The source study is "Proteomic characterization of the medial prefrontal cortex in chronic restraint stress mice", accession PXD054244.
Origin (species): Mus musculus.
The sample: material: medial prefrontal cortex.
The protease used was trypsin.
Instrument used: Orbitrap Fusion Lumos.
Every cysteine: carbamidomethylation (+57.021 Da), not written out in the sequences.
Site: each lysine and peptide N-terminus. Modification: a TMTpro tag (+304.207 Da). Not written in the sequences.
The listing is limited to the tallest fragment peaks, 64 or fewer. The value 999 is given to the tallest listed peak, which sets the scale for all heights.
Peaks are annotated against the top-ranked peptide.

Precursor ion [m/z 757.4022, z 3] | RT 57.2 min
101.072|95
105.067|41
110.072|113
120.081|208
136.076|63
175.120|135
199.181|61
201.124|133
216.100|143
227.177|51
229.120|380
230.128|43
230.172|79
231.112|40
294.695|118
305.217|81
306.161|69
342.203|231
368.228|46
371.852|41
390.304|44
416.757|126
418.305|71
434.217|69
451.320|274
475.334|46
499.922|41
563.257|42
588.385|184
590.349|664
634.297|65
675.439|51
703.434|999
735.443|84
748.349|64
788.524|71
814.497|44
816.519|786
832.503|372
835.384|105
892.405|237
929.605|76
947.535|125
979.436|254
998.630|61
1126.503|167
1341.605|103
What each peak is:
175.12: y1
306.16: y2
434.22: y3
563.26: y4
634.30: y5
748.35: y6
835.38: y7
892.41: y8
979.44: y9
1126.50: y10
1341.61: y12
418.31: b1
590.35: b3
703.43: b4
816.52: b5
929.61: b6
998.63: b7-H2O
390.30: a1
675.44: a4
788.52: a5
199.18: internal LL-CO
201.12: internal IS
216.10: internal SQ
227.18: internal LL
229.12: internal DL
342.20: internal DLL
101.07: imm Q
120.08: imm F
305.22: intact tag
Putative peptide: LGDLLISQFSGSNAEQMR
Posterior probability: 99%
Mods: only the fixed ones | Elemental formula: C91[13C]7H161N25[15N]2O32S | Explained intensity: 75% | Bonds covered: 15 of 17 | Protein: Rho guanine nucleotide exchange factor 2 (Arhgef2, Q60875) | Observed mass: 2269.185 Da